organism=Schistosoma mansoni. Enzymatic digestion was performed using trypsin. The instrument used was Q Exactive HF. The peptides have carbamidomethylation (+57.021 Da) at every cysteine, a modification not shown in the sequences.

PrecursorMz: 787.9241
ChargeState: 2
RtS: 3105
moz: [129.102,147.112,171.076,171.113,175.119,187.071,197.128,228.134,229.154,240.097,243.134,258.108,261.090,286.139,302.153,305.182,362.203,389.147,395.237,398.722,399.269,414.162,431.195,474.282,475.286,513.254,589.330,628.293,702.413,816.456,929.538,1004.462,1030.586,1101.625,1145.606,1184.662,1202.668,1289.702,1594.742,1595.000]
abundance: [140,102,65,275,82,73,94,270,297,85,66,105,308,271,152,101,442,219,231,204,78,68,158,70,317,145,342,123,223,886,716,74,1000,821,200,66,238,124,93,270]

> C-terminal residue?
Lysine, symbol K.

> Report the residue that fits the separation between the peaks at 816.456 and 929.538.
The difference is 113.082, which corresponds to leucine or isoleucine (L/I), residue mass 113.084.

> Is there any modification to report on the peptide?
No, nothing to report.

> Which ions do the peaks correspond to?
ion	m/z
y1-H2O	129.102
y1	147.112
b2	171.113
int IN	228.134
b3	286.139
y3	305.182
y4	362.203
y5	475.286
y6	589.330
b7-H2O	628.293
y7	702.413
y8	816.456
y9	929.538
y10	1030.586
y11	1101.625
y12-H2O	1184.662
y12	1202.668
y13	1289.702

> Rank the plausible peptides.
{"LGDSTATINLNIGSAK": "99%"}

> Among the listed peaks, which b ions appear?
b2 and b3.

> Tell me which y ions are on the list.
y1, y3, y4, y5, y6, y7, y8, y9, y10, y11, y12 and y13.